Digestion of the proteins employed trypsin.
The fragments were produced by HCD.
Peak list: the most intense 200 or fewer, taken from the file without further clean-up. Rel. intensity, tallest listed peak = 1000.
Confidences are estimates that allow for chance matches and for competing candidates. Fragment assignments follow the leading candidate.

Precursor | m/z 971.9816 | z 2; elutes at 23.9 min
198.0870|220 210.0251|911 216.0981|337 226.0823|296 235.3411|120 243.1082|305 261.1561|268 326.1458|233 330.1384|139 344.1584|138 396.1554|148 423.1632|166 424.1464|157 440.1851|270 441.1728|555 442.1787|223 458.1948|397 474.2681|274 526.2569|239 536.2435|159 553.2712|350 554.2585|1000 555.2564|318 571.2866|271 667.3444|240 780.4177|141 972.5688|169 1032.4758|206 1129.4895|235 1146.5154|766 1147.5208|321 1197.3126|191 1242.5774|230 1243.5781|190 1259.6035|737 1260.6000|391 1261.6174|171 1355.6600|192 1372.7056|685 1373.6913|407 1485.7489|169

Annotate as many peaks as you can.
b5-NH3 at 554.2585; y10 at 1146.5154; y11 at 1259.6035; y12 at 1372.7056; b4-NH3 at 441.1728; b4 at 458.1948; y11 iso1 at 1260.6000; b5-H2O at 553.2712; int(NT) at 216.0981; y10 iso1 at 1147.5208; b5-NH3 iso1 at 555.2564; b2 at 243.1082; b2-NH3 at 226.0823; y4 at 474.2681; b5 at 571.2866; b4-H2O at 440.1851; y2 at 261.1561; b6-NH3 at 667.3444; y10-NH3 at 1129.4895; b3-H2O at 326.1458; y11-NH3 at 1242.5774; b4-NH3 iso1 at 442.1787; int(NT-H2O) at 198.0870; y9 at 1032.4758; y12-NH3 at 1355.6600; y11-NH3 iso1 at 1243.5781; y13 at 1485.7489; b7-NH3 at 780.4177; b3 at 344.1584

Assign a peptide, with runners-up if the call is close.
- QNTNIIINTNNNDNVNK (99%)

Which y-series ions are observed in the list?
y2, y4, y9, y10, y11, y12 and y13.

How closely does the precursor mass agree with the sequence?
The mass error is -0.9 ppm, as the calculated m/z is 971.9825.